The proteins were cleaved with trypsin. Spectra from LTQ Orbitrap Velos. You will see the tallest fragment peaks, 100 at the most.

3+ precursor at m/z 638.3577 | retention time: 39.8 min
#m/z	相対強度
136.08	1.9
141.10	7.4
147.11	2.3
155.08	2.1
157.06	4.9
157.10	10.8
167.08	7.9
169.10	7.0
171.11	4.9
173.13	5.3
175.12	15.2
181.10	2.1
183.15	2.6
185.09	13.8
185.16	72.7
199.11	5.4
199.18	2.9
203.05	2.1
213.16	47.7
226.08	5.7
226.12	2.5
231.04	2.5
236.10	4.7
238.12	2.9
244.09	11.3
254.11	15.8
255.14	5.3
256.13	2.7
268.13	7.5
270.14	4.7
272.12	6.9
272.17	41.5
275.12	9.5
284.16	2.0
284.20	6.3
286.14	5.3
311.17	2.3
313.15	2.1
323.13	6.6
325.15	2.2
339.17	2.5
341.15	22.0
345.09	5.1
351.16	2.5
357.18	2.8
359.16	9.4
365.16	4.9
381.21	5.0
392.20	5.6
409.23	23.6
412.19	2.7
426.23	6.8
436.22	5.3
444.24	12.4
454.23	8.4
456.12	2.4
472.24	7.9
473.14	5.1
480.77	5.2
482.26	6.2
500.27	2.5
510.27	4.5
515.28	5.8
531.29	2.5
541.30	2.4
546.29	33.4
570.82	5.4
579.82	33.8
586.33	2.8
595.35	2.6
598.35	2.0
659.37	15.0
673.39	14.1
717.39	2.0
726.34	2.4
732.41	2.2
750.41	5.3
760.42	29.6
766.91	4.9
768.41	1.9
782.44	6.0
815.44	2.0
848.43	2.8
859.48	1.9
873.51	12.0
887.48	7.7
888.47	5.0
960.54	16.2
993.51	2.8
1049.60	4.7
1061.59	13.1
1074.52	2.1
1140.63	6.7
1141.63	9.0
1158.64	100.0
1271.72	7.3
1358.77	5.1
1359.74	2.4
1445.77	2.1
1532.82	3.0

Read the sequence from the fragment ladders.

The precursor appears at m/z 638.3577 with charge 3+; its neutral mass is 1912.051 Da.

The y ions, taken from the C-terminus, build up from water plus a proton (19.018):
y1 175.12: +156.10 = R
y2 272.17: +97.05 = P
y3 409.23: +137.06 = H
y4 546.29: +137.06 = H
y5 659.37: +113.08 = L/I
y6 760.42: +101.05 = T
y7 873.51: +113.09 = L/I
y8 960.54: +87.03 = S
y9 1061.59: +101.05 = T
y10 1158.64: +97.05 = P
y11 1271.72: +113.08 = L/I
y13 1445.77: +174.05 = a mass that would fit S + S
y14 1532.82: +87.05 = S
The whole peptide (MH+) lies 380.24 above the last y ion, matching a stretch of undetermined residues

b series, reading in from the N-terminus, initial value a proton (1.007):
b2 213.16: +212.15 = a gap that may be L/I + V (this step gives no order)
b3 284.20: +71.04 = A

The complement of y 1532.82 lies 97.05 from b 284.20: P

These singly charged ions give only part of the sequence: [212.15 Da]APS[174.05 Da]LPTSLTLHHPR. I and L are not distinguished.

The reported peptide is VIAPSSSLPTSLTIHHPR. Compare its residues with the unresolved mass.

Gap 212.15 -> VI (212.152)
Gap 174.05 -> SS (174.064)
Calculated mass 1912.053 Da; observed 1912.051 Da.

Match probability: 99%
Fragment assignments:
141.10 int(AP-CO)
157.10 int(PS-CO)
167.08 int(PS-H2O)
169.10 int(AP)
171.11 int(PT-CO)
175.12 y1
181.10 int(PT-H2O)
185.09 int(PS)
185.16 a2
199.11 int(PT)
213.16 b2
238.12 int(APS-H2O)
254.11 int(PSS-H2O)
255.14 y2-NH3
256.13 int(APS)
268.13 int(PTS-H2O)
272.12 int(PSS)
272.17 y2
275.12 int(HH)
284.20 b3
286.14 int(PTS)
359.16 int(PSSS)
392.20 y3-NH3
409.23 y3
472.24 int(PSSSL)
480.77 y8^2+
531.29 y9^2+
546.29 y4
570.82 y10-H2O^2+
579.82 y10^2+
659.37 y5
760.42 y6
766.91 y14^2+
815.44 y15^2+
873.51 y7
960.54 y8
1061.59 y9
1140.63 y10-H2O
1158.64 y10
1271.72 y11
1445.77 y13
1532.82 y14